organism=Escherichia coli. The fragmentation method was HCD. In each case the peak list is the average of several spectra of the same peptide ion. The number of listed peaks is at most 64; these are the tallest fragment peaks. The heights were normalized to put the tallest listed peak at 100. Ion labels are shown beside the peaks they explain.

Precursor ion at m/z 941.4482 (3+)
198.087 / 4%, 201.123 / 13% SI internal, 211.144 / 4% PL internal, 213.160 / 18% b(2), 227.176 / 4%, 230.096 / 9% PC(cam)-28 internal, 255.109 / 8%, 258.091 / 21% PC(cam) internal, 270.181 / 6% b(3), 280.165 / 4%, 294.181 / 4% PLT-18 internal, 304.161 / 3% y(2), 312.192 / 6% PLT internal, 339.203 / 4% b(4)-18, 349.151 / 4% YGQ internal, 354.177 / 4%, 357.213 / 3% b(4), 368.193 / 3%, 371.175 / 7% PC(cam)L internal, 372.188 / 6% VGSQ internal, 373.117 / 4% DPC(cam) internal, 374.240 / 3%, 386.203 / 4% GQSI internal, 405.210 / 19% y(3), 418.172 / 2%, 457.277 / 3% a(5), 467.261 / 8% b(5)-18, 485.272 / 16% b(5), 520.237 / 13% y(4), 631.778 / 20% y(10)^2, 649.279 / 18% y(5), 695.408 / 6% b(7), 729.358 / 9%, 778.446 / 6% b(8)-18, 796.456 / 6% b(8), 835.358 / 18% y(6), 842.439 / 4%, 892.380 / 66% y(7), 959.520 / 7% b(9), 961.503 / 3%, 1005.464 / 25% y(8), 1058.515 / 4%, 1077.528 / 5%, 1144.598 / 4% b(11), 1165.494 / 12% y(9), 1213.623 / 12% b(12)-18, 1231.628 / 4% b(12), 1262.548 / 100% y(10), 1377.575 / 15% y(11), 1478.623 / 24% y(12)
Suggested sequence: IVGSQPLTYGQSITDPC(cam)LGWEDTER
Certainty: near certain, 99%
Calculated mass: 2821.3229 Da
Bond coverage: 20 of 24
Taxon: Escherichia coli
Stretches of unproven order: I1-V2, P6-L7, G10-Q11, E24-R25